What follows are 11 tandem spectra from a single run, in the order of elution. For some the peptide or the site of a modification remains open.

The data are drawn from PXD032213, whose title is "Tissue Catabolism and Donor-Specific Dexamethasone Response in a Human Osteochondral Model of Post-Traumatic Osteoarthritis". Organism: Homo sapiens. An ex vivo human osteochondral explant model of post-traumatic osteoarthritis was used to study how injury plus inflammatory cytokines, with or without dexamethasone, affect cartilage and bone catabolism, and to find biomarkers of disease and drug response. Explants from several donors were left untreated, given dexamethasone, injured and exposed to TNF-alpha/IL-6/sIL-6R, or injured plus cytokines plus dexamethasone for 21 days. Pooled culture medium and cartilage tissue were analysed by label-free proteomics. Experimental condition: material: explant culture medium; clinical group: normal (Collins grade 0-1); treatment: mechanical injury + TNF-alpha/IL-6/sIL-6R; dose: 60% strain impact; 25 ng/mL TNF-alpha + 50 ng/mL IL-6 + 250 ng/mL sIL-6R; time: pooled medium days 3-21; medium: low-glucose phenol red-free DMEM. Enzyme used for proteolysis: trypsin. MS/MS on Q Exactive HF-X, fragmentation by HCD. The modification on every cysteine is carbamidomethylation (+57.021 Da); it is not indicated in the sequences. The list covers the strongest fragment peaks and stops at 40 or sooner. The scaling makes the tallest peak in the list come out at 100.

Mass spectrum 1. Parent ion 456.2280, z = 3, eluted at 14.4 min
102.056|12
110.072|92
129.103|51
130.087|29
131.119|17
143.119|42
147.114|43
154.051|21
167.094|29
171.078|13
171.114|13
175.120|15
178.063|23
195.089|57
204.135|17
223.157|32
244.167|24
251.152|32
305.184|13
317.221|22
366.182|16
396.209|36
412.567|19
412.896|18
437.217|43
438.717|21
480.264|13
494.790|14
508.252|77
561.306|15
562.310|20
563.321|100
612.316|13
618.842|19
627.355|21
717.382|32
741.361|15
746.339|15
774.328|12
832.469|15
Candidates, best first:
1) HIDAALS[-18.0106]EENTGK, 0.35
2) HIDAALSE[-18.0106]ENTGK, 0.25
3) HIDAALSEE[-18.0106]NTGK, 0.25
The site of the modification is ambiguous.
Protein: Interstitial collagenase (MMP1, P03956)
Location: 376-388
Neutral mass: 1365.662 Da
Peak annotations, taking the likeliest candidate:
102.056|12 <imm(E)>
110.072|92 <imm(H)>
129.103|51 <y1-H2O+>
130.087|29 <y1-NH3+>
131.119|17 <?>
143.119|42 <?>
147.114|43 <y1+>
154.051|21 <?>
167.094|29 <?>
171.078|13 <?>
171.114|13 <?>
175.120|15 <?>
178.063|23 <?>
195.089|57 <?>
204.135|17 <y2+>
223.157|32 <a2+>
244.167|24 <?>
251.152|32 <b2+>
305.184|13 <y3+>
317.221|22 <?>
366.182|16 <b3+>
396.209|36 <?>
412.567|19 <?>
412.896|18 <?>
437.217|43 <b4+>
438.717|21 <?>
480.264|13 <?>
494.790|14 <?>
508.252|77 <b5+>
561.306|15 <?>
562.310|20 <?>
563.321|100 <?>
612.316|13 <?>
618.842|19 <?>
627.355|21 <?>
717.382|32 <?>
741.361|15 <?>
746.339|15 <y7+>
774.328|12 <?>
832.469|15 <?>

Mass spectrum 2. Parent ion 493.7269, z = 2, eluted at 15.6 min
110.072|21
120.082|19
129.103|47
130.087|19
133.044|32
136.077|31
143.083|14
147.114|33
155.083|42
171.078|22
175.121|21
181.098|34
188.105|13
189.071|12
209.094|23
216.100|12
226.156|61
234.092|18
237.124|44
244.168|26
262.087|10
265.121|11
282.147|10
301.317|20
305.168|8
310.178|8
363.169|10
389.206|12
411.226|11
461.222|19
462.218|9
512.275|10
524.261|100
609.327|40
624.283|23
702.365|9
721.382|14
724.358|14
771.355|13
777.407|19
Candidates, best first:
1) NTFYGCPK, 0.99
PTMs: only the fixed ones
Precursor mass error: +6.6 ppm
Protein: 72 kDa type IV collagenase (MMP2, P08253)
Location: 55-62
Neutral mass: 985.439 Da
Peak annotations:
110.072|21 <?>
120.082|19 <imm(F)>
129.103|47 <y1-H2O+>
130.087|19 <y1-NH3+>
133.044|32 <imm(C(cam))>
136.077|31 <imm(Y)>
143.083|14 <?>
147.114|33 <y1+>
155.083|42 <?>
171.078|22 <?>
175.121|21 <?>
181.098|34 <?>
188.105|13 <a2+>
189.071|12 <?>
209.094|23 <?>
216.100|12 <b2+>
226.156|61 <y2-H2O+>
234.092|18 <?>
237.124|44 <?>
244.168|26 <y2+>
262.087|10 <?>
265.121|11 <?>
282.147|10 <?>
301.317|20 <?>
305.168|8 <?>
310.178|8 <?>
363.169|10 <b3+>
389.206|12 <?>
411.226|11 <?>
461.222|19 <y4+>
462.218|9 <?>
512.275|10 <?>
524.261|100 <?>
609.327|40 <?>
624.283|23 <y5+>
702.365|9 <?>
721.382|14 <?>
724.358|14 <?>
771.355|13 <y6+>
777.407|19 <?>

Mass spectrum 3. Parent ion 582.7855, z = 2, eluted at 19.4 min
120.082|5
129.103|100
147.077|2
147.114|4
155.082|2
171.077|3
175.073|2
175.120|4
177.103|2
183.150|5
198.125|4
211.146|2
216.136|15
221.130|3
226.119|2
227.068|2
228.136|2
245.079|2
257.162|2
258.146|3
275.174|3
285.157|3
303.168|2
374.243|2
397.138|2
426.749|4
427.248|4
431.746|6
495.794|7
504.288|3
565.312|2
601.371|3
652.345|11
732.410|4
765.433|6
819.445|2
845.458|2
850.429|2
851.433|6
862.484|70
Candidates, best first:
1) EDTSMNLVQK, 0.90
PTMs: none
Precursor mass error: +6.2 ppm
Protein: Stromelysin-1 (MMP3, P08254)
Location: 27-36
Neutral mass: 1163.556 Da
Peak annotations:
120.082|5 <?>
129.103|100 <y1-H2O+>
147.077|2 <?>
147.114|4 <y1+>
155.082|2 <?>
171.077|3 <?>
175.073|2 <?>
175.120|4 <?>
177.103|2 <?>
183.150|5 <?>
198.125|4 <?>
211.146|2 <?>
216.136|15 <?>
221.130|3 <?>
226.119|2 <?>
227.068|2 <b2-H2O+>
228.136|2 <?>
245.079|2 <b2+>
257.162|2 <y2-H2O+>
258.146|3 <y2-NH3+>
275.174|3 <y2+>
285.157|3 <?>
303.168|2 <?>
374.243|2 <y3+>
397.138|2 <?>
426.749|4 <?>
427.248|4 <?>
431.746|6 <?>
495.794|7 <?>
504.288|3 <?>
565.312|2 <?>
601.371|3 <y5+>
652.345|11 <?>
732.410|4 <y6+>
765.433|6 <?>
819.445|2 <y7+>
845.458|2 <?>
850.429|2 <?>
851.433|6 <?>
862.484|70 <?>

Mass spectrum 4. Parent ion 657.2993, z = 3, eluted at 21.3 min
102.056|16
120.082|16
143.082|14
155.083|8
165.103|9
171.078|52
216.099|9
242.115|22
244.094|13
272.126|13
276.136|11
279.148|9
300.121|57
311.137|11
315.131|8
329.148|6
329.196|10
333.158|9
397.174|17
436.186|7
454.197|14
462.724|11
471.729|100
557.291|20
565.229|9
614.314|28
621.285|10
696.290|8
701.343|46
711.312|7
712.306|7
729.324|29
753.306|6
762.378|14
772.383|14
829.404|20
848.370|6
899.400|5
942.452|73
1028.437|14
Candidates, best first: not identified
Neutral mass: 1968.876 Da

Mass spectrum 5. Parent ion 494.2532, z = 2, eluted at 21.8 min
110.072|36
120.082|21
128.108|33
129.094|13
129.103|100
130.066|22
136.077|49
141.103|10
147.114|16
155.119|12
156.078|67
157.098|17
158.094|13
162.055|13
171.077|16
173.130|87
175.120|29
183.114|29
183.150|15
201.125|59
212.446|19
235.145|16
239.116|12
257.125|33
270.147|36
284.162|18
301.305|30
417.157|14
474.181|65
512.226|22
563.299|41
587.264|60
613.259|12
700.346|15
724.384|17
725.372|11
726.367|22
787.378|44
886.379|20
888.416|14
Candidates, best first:
1) VTSLLGCTH, 0.99
PTMs: only the fixed ones
Precursor mass error: +6.4 ppm
Protein: Hemopexin (HPX, P02790)
Location: 454-462
Neutral mass: 986.492 Da
Peak annotations:
110.072|36 <imm(H)>
120.082|21 <?>
128.108|33 <?>
129.094|13 <?>
129.103|100 <?>
130.066|22 <?>
136.077|49 <?>
141.103|10 <?>
147.114|16 <?>
155.119|12 <?>
156.078|67 <y1+>
157.098|17 <?>
158.094|13 <?>
162.055|13 <?>
171.077|16 <?>
173.130|87 <a2+>
175.120|29 <?>
183.114|29 <b2-H2O+>
183.150|15 <?>
201.125|59 <b2+>
212.446|19 <?>
235.145|16 <?>
239.116|12 <y2-H2O+>
257.125|33 <y2+>
270.147|36 <b3-H2O+>
284.162|18 <?>
301.305|30 <?>
417.157|14 <y3+>
474.181|65 <y4+>
512.226|22 <?>
563.299|41 <?>
587.264|60 <y5+>
613.259|12 <?>
700.346|15 <y6+>
724.384|17 <?>
725.372|11 <?>
726.367|22 <?>
787.378|44 <y7+>
886.379|20 <?>
888.416|14 <?>

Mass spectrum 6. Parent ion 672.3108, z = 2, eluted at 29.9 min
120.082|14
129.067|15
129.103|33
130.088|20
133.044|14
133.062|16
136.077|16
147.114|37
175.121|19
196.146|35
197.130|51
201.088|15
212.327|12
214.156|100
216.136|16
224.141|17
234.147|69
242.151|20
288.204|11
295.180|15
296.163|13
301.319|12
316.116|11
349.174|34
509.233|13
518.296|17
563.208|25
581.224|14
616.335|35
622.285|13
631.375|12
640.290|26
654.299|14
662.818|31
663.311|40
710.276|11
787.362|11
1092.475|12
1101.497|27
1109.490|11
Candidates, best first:
1) QIAEDFPGIDSK + an aluminium ion in place of three protons (+23.958 Da) (site open), 0.90
Protein: Stromelysin-1 (MMP3, P08254)
Location: 425-436
Neutral mass: 1342.607 Da
Peak annotations:
120.082|14 <imm(F)>
129.067|15 <?>
129.103|33 <y1-H2O+>
130.088|20 <y1-NH3+>
133.044|14 <?>
133.062|16 <?>
136.077|16 <?>
147.114|37 <y1+>
175.121|19 <?>
196.146|35 <?>
197.130|51 <?>
201.088|15 <?>
212.327|12 <?>
214.156|100 <a2+>
216.136|16 <y2-H2O+>
224.141|17 <b2-H2O+>
234.147|69 <y2+>
242.151|20 <b2+>
288.204|11 <?>
295.180|15 <b3-H2O+>
296.163|13 <b3-NH3+>
301.319|12 <?>
316.116|11 <?>
349.174|34 <y3+>
509.233|13 <?>
518.296|17 <?>
563.208|25 <b5-H2O+>
581.224|14 <b5+>
616.335|35 <y6+>
622.285|13 <?>
631.375|12 <?>
640.290|26 <?>
654.299|14 <?>
662.818|31 <?>
663.311|40 <precursor-H2O++>
710.276|11 <b6-H2O+>
787.362|11 <?>
1092.475|12 <b10-H2O+>
1101.497|27 <?>
1109.490|11 <?>

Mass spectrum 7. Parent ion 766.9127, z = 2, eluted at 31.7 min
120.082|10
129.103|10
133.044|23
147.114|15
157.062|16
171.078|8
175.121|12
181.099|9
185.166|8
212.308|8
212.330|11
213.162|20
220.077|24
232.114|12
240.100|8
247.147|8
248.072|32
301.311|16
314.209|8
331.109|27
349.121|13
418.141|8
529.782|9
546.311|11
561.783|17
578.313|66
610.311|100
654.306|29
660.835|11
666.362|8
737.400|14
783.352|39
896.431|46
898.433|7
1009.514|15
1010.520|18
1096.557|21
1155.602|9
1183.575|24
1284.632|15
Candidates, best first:
1) VLTPP[+15.9949]MGTVM[+15.9949]DVLK, 0.15
2) VLTPP[+15.9949]M[+15.9949]GTVMDVLK, 0.15
3) VLTPPM[+15.9949]GTVM[+15.9949]DVLK, 0.05
The site of the modification is ambiguous.
Neutral mass: 1531.811 Da
Peak annotations, taking the likeliest candidate:
120.082|10 <?>
129.103|10 <y1-H2O+>
133.044|23 <?>
147.114|15 <y1+>
157.062|16 <?>
171.078|8 <?>
175.121|12 <?>
181.099|9 <?>
185.166|8 <a2+>
212.308|8 <?>
212.330|11 <?>
213.162|20 <b2+>
220.077|24 <?>
232.114|12 <?>
240.100|8 <?>
247.147|8 <?>
248.072|32 <?>
301.311|16 <?>
314.209|8 <b3+>
331.109|27 <?>
349.121|13 <?>
418.141|8 <?>
529.782|9 <y10-CH4SO++>
546.311|11 <?>
561.783|17 <y10++>
578.313|66 <y11-CH4SO++>
610.311|100 <y11++>
654.306|29 <?>
660.835|11 <y12++>
666.362|8 <?>
737.400|14 <?>
783.352|39 <?>
896.431|46 <?>
898.433|7 <?>
1009.514|15 <y9+>
1010.520|18 <y9+ M+1>
1096.557|21 <?>
1155.602|9 <?>
1183.575|24 <?>
1284.632|15 <?>

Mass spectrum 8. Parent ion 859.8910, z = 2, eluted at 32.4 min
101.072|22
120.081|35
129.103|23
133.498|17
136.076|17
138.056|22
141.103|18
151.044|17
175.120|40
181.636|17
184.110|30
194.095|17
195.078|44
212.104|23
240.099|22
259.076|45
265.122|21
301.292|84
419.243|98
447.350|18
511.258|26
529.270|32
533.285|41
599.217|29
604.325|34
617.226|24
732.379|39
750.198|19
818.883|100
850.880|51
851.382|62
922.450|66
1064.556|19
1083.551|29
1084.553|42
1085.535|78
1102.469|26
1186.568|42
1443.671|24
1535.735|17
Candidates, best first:
1) QM[+15.9949]EQTYW[+3.9949]QANPFR, 0.90
PTMs: oxidation on M2 and oxidation to kynurenine on W7
Precursor mass error: +9.1 ppm
Protein: Cartilage oligomeric matrix protein (COMP, P49747)
Location: 616-628
Neutral mass: 1717.767 Da
Peak annotations:
101.072|22 <a1+>
120.081|35 <imm(F)>
129.103|23 <?>
133.498|17 <?>
136.076|17 <imm(Y)>
138.056|22 <?>
141.103|18 <?>
151.044|17 <?>
175.120|40 <y1+>
181.636|17 <?>
184.110|30 <?>
194.095|17 <?>
195.078|44 <?>
212.104|23 <b2-CH4SO+>
240.099|22 <?>
259.076|45 <b2-NH3+>
265.122|21 <?>
301.292|84 <?>
419.243|98 <y3+>
447.350|18 <?>
511.258|26 <?>
529.270|32 <?>
533.285|41 <y4+>
599.217|29 <?>
604.325|34 <y5+>
617.226|24 <b5-NH3+>
732.379|39 <y6+>
750.198|19 <?>
818.883|100 <?>
850.880|51 <precursor-H2O++>
851.382|62 <precursor-NH3++>
922.450|66 <y7+>
1064.556|19 <?>
1083.551|29 <?>
1084.553|42 <?>
1085.535|78 <y8+>
1102.469|26 <?>
1186.568|42 <y9+>
1443.671|24 <y11+>
1535.735|17 <?>

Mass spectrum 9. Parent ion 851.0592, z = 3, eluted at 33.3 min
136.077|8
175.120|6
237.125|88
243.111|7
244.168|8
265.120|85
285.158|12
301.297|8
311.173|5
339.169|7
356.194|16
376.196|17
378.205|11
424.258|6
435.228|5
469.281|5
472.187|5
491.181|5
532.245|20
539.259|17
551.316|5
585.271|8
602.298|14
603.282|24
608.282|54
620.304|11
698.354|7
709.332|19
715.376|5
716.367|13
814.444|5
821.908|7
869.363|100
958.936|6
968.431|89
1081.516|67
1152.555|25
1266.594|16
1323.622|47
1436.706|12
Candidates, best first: no confident match
Neutral mass: 2550.156 Da

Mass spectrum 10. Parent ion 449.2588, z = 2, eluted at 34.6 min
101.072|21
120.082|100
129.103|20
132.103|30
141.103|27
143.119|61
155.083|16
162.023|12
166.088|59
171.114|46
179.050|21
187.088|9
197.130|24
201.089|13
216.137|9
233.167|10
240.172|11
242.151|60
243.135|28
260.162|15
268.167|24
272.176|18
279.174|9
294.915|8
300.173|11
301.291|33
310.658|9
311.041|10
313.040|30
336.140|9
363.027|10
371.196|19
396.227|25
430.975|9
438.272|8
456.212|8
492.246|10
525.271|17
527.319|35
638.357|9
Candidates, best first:
1) AVAEPGIQL, 0.99
PTMs: none
Precursor mass error: +7.0 ppm
Neutral mass: 896.503 Da
Peak annotations:
101.072|21 <imm(Q)>
120.082|100 <?>
129.103|20 <?>
132.103|30 <y1+>
141.103|27 <?>
143.119|61 <a2+>
155.083|16 <?>
162.023|12 <?>
166.088|59 <?>
171.114|46 <b2+>
179.050|21 <?>
187.088|9 <?>
197.130|24 <?>
201.089|13 <?>
216.137|9 <?>
233.167|10 <?>
240.172|11 <?>
242.151|60 <b3+>
243.135|28 <y2-NH3+>
260.162|15 <y2+>
268.167|24 <PGI internal>
272.176|18 <?>
279.174|9 <?>
294.915|8 <?>
300.173|11 <?>
301.291|33 <?>
310.658|9 <?>
311.041|10 <?>
313.040|30 <?>
336.140|9 <?>
363.027|10 <?>
371.196|19 <b4+>
396.227|25 <PGIQ internal>
430.975|9 <?>
438.272|8 <?>
456.212|8 <?>
492.246|10 <?>
525.271|17 <b6+>
527.319|35 <y5+>
638.357|9 <b7+>

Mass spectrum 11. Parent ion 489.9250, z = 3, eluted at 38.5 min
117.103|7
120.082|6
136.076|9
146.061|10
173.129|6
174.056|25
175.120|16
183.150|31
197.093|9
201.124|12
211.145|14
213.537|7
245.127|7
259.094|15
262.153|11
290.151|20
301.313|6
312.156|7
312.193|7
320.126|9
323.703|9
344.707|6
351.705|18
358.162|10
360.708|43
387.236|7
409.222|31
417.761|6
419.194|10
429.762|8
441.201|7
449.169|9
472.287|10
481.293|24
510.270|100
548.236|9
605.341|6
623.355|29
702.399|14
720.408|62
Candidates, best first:
1) VW[+3.9949]EEVTPLTFSR, 0.90
PTMs: oxidation to kynurenine on W2
Precursor mass error: +8.6 ppm
Neutral mass: 1466.753 Da
Peak annotations:
117.103|7 <?>
120.082|6 <imm(F)>
136.076|9 <?>
146.061|10 <?>
173.129|6 <VT-CO internal>
174.056|25 <?>
175.120|16 <y1+>
183.150|31 <PL-CO internal>
197.093|9 <?>
201.124|12 <VT internal>
211.145|14 <PL internal>
213.537|7 <?>
245.127|7 <y2-NH3+>
259.094|15 <EE internal>
262.153|11 <y2+>
290.151|20 <b2+>
301.313|6 <?>
312.156|7 <?>
312.193|7 <TPL internal>
320.126|9 <W[+3.9949]E internal>
323.703|9 <?>
344.707|6 <?>
351.705|18 <y6-H2O++>
358.162|10 <EEV internal>
360.708|43 <y6++>
387.236|7 <?>
409.222|31 <y3+>
417.761|6 <?>
419.194|10 <b3+>
429.762|8 <?>
441.201|7 <?>
449.169|9 <W[+3.9949]EE internal>
472.287|10 <?>
481.293|24 <?>
510.270|100 <y4+>
548.236|9 <b4+>
605.341|6 <y5-H2O+>
623.355|29 <y5+>
702.399|14 <y6-H2O+>
720.408|62 <y6+>